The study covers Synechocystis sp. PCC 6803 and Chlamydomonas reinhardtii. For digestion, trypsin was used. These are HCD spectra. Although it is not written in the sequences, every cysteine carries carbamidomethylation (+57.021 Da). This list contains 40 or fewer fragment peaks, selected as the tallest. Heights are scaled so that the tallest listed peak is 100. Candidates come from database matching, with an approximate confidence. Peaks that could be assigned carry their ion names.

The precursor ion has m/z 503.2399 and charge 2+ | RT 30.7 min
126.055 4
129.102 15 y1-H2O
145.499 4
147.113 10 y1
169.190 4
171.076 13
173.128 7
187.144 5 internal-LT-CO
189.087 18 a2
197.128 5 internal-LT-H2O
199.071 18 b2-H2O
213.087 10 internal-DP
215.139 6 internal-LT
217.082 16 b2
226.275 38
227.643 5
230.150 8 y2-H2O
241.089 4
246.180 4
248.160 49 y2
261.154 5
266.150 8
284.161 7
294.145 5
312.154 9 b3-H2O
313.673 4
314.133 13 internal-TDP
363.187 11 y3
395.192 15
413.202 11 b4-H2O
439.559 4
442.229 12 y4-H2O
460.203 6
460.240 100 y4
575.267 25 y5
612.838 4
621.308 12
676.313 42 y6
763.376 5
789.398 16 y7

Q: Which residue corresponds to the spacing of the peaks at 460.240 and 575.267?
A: For a gap of 115.027, the match is aspartate (D), with residue mass 115.027.

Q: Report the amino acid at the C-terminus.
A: Lysine (K)

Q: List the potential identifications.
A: {"ESLTDPDTK": "99%"}

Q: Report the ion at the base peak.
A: The identity of the m/z 460.240 peak is y4: the last 4 residues (PDTK), charge 1+.

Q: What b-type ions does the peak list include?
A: b2.

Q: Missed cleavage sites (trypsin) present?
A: None were missed.

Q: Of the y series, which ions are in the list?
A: y1, y2, y3, y4, y5, y6 and y7.